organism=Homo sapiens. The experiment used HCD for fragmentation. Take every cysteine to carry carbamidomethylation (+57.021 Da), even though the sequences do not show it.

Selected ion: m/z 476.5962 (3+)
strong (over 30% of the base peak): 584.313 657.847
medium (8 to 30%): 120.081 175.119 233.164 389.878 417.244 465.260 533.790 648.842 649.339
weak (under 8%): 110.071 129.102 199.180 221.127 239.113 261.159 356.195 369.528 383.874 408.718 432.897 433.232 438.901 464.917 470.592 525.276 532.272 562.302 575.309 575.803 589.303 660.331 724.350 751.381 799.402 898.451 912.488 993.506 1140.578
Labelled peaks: y1 +R 175.119; y3 +LE 417.244; y4 +D 532.272; y5 +Q 660.331; y6^2 +R 408.718; y7^2 +L 465.260; y8^2 +H 533.790; y8^3 356.195; y9^2 +T 584.313; y9^3 389.878; y10^2 +F 657.847; y10^3 438.901; b2 +LF 261.159; y6-17 799.402; y7-17 912.488; y8-17^2 525.276; y9-18^2 575.309; y9-17^2 575.803; y10-18^2 648.842; y10-17^2 649.339; a2 233.164; precursor-18^3 470.592; internal-TH 239.113; imm H 110.071; imm F 120.081
Top candidate: LFTHLRQDLER
Posterior probability: 0.99
Alternative assignments: none
Modified residues: none
Elemental formula: C63H102N20O18
Precursor mass error: -0.9 ppm
Bond coverage: 9 of 10
Order not fixed by the main ion series: L9-E10